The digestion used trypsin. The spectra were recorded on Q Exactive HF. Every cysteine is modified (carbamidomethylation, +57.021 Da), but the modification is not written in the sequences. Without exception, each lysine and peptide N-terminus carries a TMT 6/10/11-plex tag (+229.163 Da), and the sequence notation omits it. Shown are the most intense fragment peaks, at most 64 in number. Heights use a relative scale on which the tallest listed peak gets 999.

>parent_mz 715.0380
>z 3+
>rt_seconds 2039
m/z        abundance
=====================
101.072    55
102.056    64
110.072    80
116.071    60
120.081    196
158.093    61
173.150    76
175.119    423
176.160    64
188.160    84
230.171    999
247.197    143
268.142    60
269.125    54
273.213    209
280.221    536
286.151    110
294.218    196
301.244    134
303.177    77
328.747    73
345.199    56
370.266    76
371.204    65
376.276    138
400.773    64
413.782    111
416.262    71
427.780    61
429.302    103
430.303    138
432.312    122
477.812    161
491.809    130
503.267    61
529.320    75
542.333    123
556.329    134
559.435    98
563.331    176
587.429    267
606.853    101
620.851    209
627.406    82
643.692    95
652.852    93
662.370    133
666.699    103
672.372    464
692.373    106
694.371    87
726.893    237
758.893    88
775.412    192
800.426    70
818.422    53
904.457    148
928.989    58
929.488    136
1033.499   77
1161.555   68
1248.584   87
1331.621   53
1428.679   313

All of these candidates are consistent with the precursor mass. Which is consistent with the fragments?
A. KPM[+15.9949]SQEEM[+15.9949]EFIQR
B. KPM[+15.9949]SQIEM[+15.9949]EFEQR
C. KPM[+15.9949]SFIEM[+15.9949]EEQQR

A, peptide KPM[+15.9949]SQEEM[+15.9949]EFIQR. Matched fragment ions of the b and y series: 8 for A, 5 for B and 5 for C.

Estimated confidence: 0.99
Fragment assignments: 175.119 -> y1, 303.177 -> y2, 416.262 -> y3, 563.331 -> y4, 692.373 -> y5, 587.429 -> b1, 294.218 -> b1^2, 652.852 -> b7^2, 158.093 -> y1-NH3, 286.151 -> y2-NH3, 775.412 -> y6-CH4SO, 904.457 -> y7-CH4SO, 1033.499 -> y8-CH4SO, 1161.555 -> y9-CH4SO, 1248.584 -> y10-CH4SO, 559.435 -> a1, 101.072 -> Imm-Q, 102.056 -> Imm-E, 120.081 -> Imm-F, 230.171 -> cleaved tag